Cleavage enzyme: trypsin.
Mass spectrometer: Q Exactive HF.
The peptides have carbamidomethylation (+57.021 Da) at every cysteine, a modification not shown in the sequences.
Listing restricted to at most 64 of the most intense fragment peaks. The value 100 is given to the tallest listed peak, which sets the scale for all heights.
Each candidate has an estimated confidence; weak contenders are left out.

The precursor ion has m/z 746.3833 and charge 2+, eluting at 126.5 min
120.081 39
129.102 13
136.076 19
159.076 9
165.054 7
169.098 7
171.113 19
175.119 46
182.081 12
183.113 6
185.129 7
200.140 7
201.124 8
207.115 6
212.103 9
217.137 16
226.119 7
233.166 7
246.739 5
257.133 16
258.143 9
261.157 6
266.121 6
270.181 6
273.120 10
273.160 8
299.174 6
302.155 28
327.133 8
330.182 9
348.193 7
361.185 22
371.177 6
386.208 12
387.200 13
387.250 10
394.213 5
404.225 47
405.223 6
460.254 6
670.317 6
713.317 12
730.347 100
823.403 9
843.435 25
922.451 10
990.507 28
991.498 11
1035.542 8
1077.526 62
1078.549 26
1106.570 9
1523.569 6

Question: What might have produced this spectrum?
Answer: LGMISFLPNDTQR - 99%

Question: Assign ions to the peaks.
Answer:
imm(F) 120.081
b2 171.113
y1 175.119
int(IS-H2O) 183.113
int(IS) 201.124
int(PN) 212.103
b3 302.155
int(PND) 327.133
int(ISF-H2O) 330.182
int(ISF) 348.193
y3-H2O 386.208
y3-NH3 387.200
y3 404.225
y6-NH3 713.317
y6 730.347
y7 843.435
y8 990.507
y9 1077.526

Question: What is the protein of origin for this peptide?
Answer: Chromosome partition protein MukE (mukE, B4ET38, Proteus mirabilis), residues 172 to 184.

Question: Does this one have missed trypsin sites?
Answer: Zero missed sites.

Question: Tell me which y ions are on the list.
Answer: y1, y3, y6, y7, y8 and y9.

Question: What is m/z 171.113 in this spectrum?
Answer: m/z 171.113 is labelled b2, which refers to the first 2 residues (LG), charge 1+.